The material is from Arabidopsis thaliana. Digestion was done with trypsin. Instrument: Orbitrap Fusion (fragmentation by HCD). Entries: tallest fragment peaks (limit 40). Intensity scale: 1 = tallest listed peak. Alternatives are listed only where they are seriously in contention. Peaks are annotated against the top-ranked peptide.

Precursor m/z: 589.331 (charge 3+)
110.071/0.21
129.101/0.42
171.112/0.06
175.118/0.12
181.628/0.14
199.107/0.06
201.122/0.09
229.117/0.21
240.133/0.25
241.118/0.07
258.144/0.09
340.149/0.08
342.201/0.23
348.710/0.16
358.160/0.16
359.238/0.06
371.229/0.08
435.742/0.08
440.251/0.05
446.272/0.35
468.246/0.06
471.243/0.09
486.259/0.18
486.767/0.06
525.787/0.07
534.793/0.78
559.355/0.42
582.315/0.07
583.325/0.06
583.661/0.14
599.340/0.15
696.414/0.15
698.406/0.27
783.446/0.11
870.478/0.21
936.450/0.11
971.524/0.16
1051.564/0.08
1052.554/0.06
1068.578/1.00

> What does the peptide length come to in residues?
Residue count: 16.

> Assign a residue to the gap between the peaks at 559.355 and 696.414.
Gap 137.059: histidine (H), residue mass 137.059.

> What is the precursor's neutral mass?
1764.971 Da = 3 × (m/z − 1.00728).

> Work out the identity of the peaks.
immonium H 110.071 | int PT-28 171.112 | y1 175.118 | int PT 199.107 | int LS 201.122 | int LD 229.117 | b2-18 240.133 | b2-17 241.118 | b2 258.144 | int ELD-18 340.149 | int LDL 342.201 | y6^2 348.710 | int ELD 358.160 | y3 359.238 | b3 371.229 | y8^2 435.742 | y4 446.272 | b4-18 468.246 | int ELDL 471.243 | b4 486.259 | y10-18^2 525.787 | y10^2 534.793 | y5 559.355 | b5-17 582.315 | precursor-18^3 583.325 | b5 599.340 | y6 696.414 | b6 698.406 | y7 783.446 | y8 870.478 | y9 971.524 | b10-18 1052.554 | y10 1068.578

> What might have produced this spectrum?
KELDLVPTSSHLSLAR
P(correct): 99%

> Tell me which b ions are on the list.
b2, b3, b4, b5 and b6.

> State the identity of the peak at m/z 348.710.
m/z 348.710 = y6^2; the last 6 residues (HLSLAR), charge 2+.

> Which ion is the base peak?
m/z 1068.578 represents y10, namely the last 10 residues (PTSSHLSLAR), charge 1+.